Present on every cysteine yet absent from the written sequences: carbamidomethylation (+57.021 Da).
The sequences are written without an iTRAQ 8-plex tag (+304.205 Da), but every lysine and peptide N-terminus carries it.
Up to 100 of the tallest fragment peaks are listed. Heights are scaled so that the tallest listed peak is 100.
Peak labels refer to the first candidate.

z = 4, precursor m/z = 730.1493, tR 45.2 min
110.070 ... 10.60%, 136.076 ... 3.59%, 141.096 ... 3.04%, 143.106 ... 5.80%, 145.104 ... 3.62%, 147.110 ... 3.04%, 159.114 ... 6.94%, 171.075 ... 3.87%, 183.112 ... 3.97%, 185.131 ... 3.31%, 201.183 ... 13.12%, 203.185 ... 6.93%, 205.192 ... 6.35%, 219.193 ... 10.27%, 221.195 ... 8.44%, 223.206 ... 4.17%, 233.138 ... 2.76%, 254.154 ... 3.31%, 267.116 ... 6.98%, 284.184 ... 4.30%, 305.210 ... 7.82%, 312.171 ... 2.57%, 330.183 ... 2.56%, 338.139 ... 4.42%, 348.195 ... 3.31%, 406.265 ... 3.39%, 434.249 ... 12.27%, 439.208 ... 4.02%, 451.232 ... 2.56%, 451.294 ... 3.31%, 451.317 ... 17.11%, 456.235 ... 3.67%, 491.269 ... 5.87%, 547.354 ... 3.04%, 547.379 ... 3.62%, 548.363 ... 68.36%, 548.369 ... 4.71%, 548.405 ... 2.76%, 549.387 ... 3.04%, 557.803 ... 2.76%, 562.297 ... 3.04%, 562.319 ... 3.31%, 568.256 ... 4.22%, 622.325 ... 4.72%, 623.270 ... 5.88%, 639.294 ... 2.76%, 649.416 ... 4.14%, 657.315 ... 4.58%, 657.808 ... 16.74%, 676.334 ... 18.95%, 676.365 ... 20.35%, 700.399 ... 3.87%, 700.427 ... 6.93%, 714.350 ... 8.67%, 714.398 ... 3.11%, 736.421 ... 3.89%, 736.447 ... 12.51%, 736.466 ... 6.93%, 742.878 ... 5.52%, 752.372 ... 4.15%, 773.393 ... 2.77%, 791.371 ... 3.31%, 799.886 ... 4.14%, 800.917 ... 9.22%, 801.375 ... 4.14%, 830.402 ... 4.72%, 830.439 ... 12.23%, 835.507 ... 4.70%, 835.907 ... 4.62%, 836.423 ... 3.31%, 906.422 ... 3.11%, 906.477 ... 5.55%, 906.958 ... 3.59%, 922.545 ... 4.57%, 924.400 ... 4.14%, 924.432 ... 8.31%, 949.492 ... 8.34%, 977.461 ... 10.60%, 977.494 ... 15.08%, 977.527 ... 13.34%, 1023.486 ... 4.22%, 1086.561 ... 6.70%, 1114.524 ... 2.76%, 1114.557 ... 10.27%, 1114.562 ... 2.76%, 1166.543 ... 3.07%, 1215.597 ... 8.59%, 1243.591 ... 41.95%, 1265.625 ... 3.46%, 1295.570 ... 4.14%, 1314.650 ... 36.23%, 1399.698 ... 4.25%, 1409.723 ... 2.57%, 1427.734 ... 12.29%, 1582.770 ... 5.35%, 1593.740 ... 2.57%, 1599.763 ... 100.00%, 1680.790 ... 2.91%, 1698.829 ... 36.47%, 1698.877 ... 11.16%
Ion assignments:
- y1 +K, 451.317
- y2 +P, 548.369
- y3 +T, 649.416
- y4 +S, 736.447
- y5 +V, 835.507
- y6 +S, 922.545
- b1 +E, 434.249
- b2 +G, 491.269
- b3 +A, 562.319
- b4 +N, 676.365
- b6 +PG, 830.439
- b7 +F, 977.494
- b8 +H, 1114.557
- b9 +E, 1243.591
- b10 +A, 1314.650
- b11 +I, 1427.734
- b12 2+ +G, 742.878
- b13 +D, 1599.763
- b14 +V, 1698.829
- b15 2+ +L, 906.477
- b11-H2O, 1409.723
- b13-NH3, 1582.770
- b13-H2O 2+, 791.371
- a1, 406.265
- a8, 1086.561
- a9, 1215.597
- int PGFH, 439.208
- Imm-H, 110.070
- whole tag, 305.210
What it could be: {"EGANPGFHEAIGDVLALSVSTPK": "very high"}
Modified residues: only the fixed ones
Backbone bonds with an ion: 20 of 22
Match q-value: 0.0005
Taxon: Felis catus
Residues the ladder does not order: P5-G6, A16-L17

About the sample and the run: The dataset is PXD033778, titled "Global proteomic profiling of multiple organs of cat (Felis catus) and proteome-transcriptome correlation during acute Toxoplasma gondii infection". Taxonomy: Felis catus. Recorded for this sample: time: 7 days post-infection. For digestion, trypsin was used. Acquisition instrument: TripleTOF 5600.